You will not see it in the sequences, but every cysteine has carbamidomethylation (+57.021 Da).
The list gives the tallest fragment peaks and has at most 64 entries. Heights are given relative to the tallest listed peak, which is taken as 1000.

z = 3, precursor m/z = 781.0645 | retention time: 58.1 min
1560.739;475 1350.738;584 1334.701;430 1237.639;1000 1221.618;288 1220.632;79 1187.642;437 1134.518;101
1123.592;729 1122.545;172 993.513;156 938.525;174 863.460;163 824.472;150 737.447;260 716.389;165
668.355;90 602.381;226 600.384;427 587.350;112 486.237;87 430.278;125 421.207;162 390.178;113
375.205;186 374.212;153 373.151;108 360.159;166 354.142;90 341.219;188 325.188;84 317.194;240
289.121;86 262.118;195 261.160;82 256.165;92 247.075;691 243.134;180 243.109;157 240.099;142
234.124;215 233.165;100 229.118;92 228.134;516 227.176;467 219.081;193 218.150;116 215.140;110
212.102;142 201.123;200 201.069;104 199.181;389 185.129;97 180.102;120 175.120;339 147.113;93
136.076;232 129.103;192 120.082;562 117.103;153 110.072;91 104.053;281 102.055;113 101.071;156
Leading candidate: MDLEQNFIINGQNSHGLIAAR
Probability: 99%
Monoisotopic mass: 2340.1645 Da; Observed mass: 2340.172 Da
Assigned peaks: 101.071 = imm Q | 102.055 = imm E | 104.053 = imm M | 110.072 = imm H | 120.082 = imm F | 175.120 = y1 | 185.129 = int. IA | 201.123 = int. DL-CO | 215.140 = int. LE-CO | 219.081 = a2 | 228.134 = int. IN | 229.118 = int. DL | 233.165 = int. FI-CO | 234.124 = int. NF-CO | 243.109 = int. QN | 243.134 = int. LE | 247.075 = b2 | 256.165 = int. IAA | 261.160 = int. FI | 262.118 = int. NF | 317.194 = y3 | 341.219 = int. IIN | 360.159 = b3 | 375.205 = int. NFI | 390.178 = int. QNF | 430.278 = y4 | 600.384 = y6 | 737.447 = y7 | 824.472 = y8 | 938.525 = y9 | 1123.592 = y11 | 1220.632 = y12-NH3 | 1237.639 = y12 | 1350.738 = y13
Likely co-fragmented peptide: IIM[Oxidation]PNLFEAGQIAK [z=2] - 147.113 = y1 | 218.150 = y2 | 227.176 = b2 | 374.212 = b3 | 587.350 = y6 | 863.460 = y8 | 1187.642 = y11

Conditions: Sample details: material: cell pellet. Proteins were cut into peptides with trypsin. The instrument used was Q Exactive.